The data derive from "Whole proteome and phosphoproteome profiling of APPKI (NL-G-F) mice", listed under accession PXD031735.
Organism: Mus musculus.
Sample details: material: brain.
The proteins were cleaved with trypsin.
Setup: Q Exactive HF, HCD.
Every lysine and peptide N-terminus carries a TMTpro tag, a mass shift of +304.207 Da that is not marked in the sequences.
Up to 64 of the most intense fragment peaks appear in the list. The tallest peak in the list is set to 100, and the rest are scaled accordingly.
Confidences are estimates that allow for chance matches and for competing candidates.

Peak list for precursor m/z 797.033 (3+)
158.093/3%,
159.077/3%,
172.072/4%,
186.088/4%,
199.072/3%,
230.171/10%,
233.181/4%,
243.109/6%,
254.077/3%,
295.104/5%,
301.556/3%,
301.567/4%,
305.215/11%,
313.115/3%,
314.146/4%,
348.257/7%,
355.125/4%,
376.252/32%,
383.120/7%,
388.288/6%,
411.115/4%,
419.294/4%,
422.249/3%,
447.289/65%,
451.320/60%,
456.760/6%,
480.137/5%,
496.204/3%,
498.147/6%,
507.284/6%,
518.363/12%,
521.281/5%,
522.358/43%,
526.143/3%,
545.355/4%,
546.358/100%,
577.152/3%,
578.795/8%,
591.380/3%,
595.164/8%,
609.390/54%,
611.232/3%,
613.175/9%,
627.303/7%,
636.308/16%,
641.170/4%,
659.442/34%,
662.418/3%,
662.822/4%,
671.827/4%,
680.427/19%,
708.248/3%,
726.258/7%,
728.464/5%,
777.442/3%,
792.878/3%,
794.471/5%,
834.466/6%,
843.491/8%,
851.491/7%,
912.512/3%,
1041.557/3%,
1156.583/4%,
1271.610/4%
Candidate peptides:
1) AAVLS(+79.97)DS(+79.97)EDDAGNASAK (near certain)
Chemical formula: C80[13C]14H157N21[15N]4O42P2 | Share of listed intensity explained: 73% | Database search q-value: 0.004 | From protein: Protein IWS1 homolog (Iws1, Q8C1D8) | Residues: 339-355
Peak annotations:
m/z 451.320: y_1
m/z 522.358: y_2
m/z 609.390: y_3
m/z 680.427: y_4
m/z 794.471: y_5
m/z 851.491: y_6
m/z 376.252: b_1
m/z 447.289: b_2
m/z 546.358: b_3
m/z 659.442: b_4
m/z 591.380: y_3-H2O
m/z 662.418: y_4-H2O
m/z 777.442: y_5-NH3
m/z 834.466: y_6-NH3
m/z 728.464: b_5-H3PO4
m/z 843.491: b_6-H3PO4
m/z 348.257: a_1
m/z 419.294: a_2
m/z 518.363: a_3
m/z 158.093: int NA-CO
m/z 159.077: int AS
m/z 172.072: int GN
m/z 186.088: int NA
m/z 243.109: int AGN
m/z 314.146: int AGNA
m/z 305.215: cleaved tag